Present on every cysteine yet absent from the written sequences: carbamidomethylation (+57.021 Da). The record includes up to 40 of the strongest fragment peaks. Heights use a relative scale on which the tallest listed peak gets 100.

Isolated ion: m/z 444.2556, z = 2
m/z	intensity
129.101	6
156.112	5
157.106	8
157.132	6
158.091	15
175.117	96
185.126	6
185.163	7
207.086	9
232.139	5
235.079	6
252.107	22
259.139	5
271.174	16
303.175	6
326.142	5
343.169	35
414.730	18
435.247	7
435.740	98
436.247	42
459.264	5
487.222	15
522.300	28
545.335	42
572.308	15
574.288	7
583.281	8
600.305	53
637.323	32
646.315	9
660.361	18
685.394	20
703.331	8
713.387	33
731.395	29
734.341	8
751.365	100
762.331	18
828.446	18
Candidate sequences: {"RADGSIIR": "99%"}
Modified residues: none | Formula: C36H66N14O12 | Calculated monoisotopic mass: 886.4985 Da | Share of listed intensity explained: 58% | Cleavages seen: 6 of 7 | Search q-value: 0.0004 | Measured neutral mass: 886.497 Da | Order not fixed by the main ion series: G4-S5
Fragment annotation: 157.106: y1-H2O | 158.091: y1-NH3 | 175.117: y1 | 271.174: y2-NH3 | 326.142: b3-NH3 | 343.169: b3 | 435.247: parent-H2O++ | 435.740: parent-NH3++ | 487.222: b5 | 545.335: y5 | 572.308: a6 | 583.281: b6-NH3 | 600.305: b6 | 660.361: y6 | 685.394: a7 | 713.387: b7 | 731.395: y7

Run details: Enzyme used for proteolysis: trypsin. Spectra were acquired by HCD fragmentation; the instrument was Orbitrap Exploris 480.